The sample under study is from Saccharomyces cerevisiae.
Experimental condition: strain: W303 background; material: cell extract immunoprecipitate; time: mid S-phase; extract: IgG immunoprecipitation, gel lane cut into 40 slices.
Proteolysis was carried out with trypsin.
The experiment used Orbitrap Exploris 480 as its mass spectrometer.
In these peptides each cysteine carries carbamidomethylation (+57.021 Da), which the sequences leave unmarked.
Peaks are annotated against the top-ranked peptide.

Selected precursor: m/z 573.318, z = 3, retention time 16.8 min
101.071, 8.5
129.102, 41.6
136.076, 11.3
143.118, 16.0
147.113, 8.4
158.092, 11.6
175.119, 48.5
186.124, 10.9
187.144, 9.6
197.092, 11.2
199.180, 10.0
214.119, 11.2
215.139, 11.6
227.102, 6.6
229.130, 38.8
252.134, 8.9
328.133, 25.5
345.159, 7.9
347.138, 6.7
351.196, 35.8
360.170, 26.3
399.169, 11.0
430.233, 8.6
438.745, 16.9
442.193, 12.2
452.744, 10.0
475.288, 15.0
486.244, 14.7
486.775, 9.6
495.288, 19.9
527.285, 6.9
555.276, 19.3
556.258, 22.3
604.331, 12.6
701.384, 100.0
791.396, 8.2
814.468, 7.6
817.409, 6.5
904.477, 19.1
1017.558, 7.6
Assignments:
y1 +K 147.11
y4 +SQL 475.29
y5 +E 604.33
y6 +P 701.38
y6^2 351.20
y7 +L 814.47
b6 791.40
b7 +L 904.48
b7^2 452.74
b8 +L 1017.56
y1-H2O 129.10
internal PESQ 442.19
internal PESQL 555.28
imm. Q 101.07
ID: KFEKEELLPESQLK
Probability correct: 90%
Other possibilities: none close
Calculated monoisotopic mass: 1716.9298 Da
Matched intensity: 44%
Bond coverage: 6 of 13
Taxon: Saccharomyces cerevisiae
Precursor neutral mass: 1716.932 Da
Residues the ladder does not order: K1-E6, S11-L13